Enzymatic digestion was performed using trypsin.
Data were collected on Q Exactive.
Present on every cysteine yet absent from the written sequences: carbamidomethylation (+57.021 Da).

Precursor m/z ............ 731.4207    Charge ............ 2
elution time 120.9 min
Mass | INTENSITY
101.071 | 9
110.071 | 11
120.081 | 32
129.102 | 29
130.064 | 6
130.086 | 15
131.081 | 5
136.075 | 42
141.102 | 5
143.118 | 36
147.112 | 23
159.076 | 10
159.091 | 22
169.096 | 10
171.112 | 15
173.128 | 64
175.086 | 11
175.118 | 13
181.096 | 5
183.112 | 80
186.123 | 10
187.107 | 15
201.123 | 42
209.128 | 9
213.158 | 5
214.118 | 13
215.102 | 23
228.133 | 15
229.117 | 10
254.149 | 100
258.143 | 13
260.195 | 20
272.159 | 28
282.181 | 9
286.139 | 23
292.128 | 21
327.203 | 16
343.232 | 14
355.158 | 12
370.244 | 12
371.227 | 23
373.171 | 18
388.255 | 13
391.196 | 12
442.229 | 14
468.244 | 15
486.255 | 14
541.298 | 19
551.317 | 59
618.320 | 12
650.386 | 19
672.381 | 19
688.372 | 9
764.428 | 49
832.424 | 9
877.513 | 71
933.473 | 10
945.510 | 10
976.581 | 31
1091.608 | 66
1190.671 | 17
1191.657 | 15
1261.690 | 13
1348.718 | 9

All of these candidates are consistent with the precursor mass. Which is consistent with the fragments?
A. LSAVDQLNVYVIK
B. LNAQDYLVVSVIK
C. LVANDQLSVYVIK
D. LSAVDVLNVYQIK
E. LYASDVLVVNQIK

D: LSAVDVLNVYQIK. The counts of b and y ions that match are 9 for A, 3 for B, 3 for C, 14 for D and 3 for E.

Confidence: high
Interpreted peaks: 147.112 -> y_1, 260.195 -> y_2, 388.255 -> y_3, 551.317 -> y_4, 650.386 -> y_5, 764.428 -> y_6, 877.513 -> y_7, 976.581 -> y_8, 1091.608 -> y_9, 1190.671 -> y_10, 201.123 -> b_2, 272.159 -> b_3, 371.227 -> b_4, 486.255 -> b_5, 129.102 -> y_1-18, 130.086 -> y_1-17, 370.244 -> y_3-18, 183.112 -> b_2-18, 254.149 -> b_3-18, 468.244 -> b_5-18, 173.128 -> a_2, 343.232 -> a_4, 131.081 -> int SA-28, 143.118 -> int AV-28, 159.076 -> int SA, 171.112 -> int AV, 186.123 -> int NV-28, 187.107 -> int VD-28, 213.158 -> int VL, 214.118 -> int NV, 215.102 -> int VD, 228.133 -> int LN, 258.143 -> int SAV, 286.139 -> int AVD, 292.128 -> int YQ, 327.203 -> int VLN, 373.171 -> int SAVD, 391.196 -> int VYQ, 442.229 -> int DVLN, 101.071 -> immonium Q, 136.075 -> immonium Y